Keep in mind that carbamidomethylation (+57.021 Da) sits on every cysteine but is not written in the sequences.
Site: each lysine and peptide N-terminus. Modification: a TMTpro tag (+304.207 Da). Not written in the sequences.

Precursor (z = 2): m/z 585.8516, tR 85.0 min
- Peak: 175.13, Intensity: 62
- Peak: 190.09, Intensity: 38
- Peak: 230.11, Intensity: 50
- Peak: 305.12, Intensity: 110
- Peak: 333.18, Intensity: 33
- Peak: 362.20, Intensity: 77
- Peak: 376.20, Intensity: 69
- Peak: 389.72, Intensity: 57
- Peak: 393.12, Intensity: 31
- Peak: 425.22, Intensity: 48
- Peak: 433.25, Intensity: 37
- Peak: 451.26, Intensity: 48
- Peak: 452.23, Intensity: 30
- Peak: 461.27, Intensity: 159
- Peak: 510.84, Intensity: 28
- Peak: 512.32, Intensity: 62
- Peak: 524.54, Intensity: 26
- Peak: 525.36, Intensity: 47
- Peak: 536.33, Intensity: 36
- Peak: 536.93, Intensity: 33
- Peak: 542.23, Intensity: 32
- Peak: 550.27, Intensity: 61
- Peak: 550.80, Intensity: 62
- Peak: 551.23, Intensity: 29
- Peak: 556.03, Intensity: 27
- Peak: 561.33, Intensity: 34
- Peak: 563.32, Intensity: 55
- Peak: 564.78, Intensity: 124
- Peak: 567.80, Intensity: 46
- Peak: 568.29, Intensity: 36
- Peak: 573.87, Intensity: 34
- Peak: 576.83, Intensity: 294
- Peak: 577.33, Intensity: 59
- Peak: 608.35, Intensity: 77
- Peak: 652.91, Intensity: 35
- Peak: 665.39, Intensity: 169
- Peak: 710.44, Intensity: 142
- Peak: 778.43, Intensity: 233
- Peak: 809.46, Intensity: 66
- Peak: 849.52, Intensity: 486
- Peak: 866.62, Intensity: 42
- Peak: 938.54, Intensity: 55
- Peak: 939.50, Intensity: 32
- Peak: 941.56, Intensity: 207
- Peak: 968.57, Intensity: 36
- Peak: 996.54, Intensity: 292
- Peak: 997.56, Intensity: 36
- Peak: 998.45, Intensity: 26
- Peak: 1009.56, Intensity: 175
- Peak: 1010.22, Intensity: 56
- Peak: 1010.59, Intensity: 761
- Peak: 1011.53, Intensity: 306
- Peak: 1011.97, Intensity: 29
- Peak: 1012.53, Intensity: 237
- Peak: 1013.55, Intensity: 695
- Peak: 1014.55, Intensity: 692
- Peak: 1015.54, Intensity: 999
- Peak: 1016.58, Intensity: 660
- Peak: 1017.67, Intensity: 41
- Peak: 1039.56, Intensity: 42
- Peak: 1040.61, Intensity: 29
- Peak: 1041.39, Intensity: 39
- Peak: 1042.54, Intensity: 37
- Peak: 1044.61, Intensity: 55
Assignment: GVFGLAFR (high)
PTMs: only the fixed ones
Molecular formula: C50[13C]7H88N12[15N]2O12
Calculated mass: 1169.6882 Da
Mass error: +0.4 ppm
Bonds covered: 7 of 7
Organism: Streptomyces formicae
What each peak is:
175.13 y1 +R
393.12 y3 +AF
563.32 y5 +GL
710.44 y6 +F
809.46 y7 +V
362.20 b1 +G
461.27 b2 +V
608.35 b3 +F
665.39 b4 +G
778.43 b5 +L
849.52 b6 +A
996.54 b7 +F
305.12 y2-NH3
376.20 y3-NH3
433.25 a2
968.57 a7
576.83 p-H2O^2
997.56 b7 iso1

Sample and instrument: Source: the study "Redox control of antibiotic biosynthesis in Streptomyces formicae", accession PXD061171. Organism(s): Streptomyces formicae. Experimental condition: material: whole-cell biomass; medium: SFM agar; time: 5 days growth. enzyme=trypsin. Acquisition details: instrument Orbitrap Eclipse, fragmentation CID. The fragment scans are low resolution (about ±0.5 m/z).